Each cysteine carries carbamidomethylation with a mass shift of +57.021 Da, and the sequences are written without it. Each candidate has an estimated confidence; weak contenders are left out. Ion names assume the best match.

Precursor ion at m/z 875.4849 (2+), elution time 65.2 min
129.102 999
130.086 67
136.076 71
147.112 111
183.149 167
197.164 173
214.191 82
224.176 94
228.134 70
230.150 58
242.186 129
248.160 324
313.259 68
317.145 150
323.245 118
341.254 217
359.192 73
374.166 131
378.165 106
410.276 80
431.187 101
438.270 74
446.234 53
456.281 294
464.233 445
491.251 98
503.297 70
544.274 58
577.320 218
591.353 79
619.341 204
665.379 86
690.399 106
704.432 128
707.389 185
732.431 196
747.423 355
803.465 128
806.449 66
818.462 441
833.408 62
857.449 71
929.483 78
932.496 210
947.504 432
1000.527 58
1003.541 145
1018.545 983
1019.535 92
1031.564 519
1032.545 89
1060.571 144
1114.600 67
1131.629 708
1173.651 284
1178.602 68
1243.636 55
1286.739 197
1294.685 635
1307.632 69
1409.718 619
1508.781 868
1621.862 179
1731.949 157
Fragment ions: y1+ +K = 147.112, y2+ +T = 248.160, y4+ +SE = 464.233, y5+ +I = 577.320, y6+ +L = 690.399, y7+ +G = 747.423, y8+ +A = 818.462, y9+ +E = 947.504, y10+ +A = 1018.545, y11+ +L = 1131.629, y12+ +Y = 1294.685, y13+ +D = 1409.718, y14+ +V = 1508.781, y15+ +I = 1621.862, b2+ +KI = 242.186, b3+ +V = 341.254, b4+ +D = 456.281, b5+ +Y = 619.341, b6+ +L = 732.431, b7+ +A = 803.465, b8+ +E = 932.496, b9+ +A = 1003.541, b10+ +G = 1060.571, b11+ +L = 1173.651, b12+ +I = 1286.739, y1-H2O+ = 129.102, y1-NH3+ = 130.086, y2-H2O+ = 230.150, y3-H2O+ = 359.192, y9-H2O+ = 929.483, y10-H2O+ = 1000.527, y11-NH3+ = 1114.600, b2-H2O+ = 224.176, b3-H2O+ = 323.245, b4-H2O+ = 438.270, a2+ = 214.191, a3+ = 313.259, a5+ = 591.353, a6+ = 704.432, internal-VDY = 378.165, internal-IVDY = 491.251, imm. Y = 136.076
Proposed peptide: KIVDYLAEAGLISETK 0.99
Modified residues: none; Mass error: -0.4 ppm; Explained intensity: 81%; Protein: Adenylyl-sulfate kinase (SMACR_08456, A0A8S8ZC33); Location: 193-208; Taxon: Sordaria macrospora; Neutral mass: 1748.955 Da
Likely interfering peptide: LNSGAEM[+15.9949]PQVGFGLWK, charge 2, m/z 875.43; its peaks: b2+ = 228.134, y4+ = 503.297, y6+ = 707.389, y7+ = 806.449, y9+ = 1031.564, y10+ = 1178.602

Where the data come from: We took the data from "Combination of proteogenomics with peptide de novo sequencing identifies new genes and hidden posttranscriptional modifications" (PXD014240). Organism: Sordaria macrospora. Sample details: strain: R19027 (wild type); genotype: wild type; genome: PRJNA391581; material: mycelium; time: 7 days; medium: BMM liquid medium; method: trypsin digestion, pH 8. Digestion enzyme: trypsin.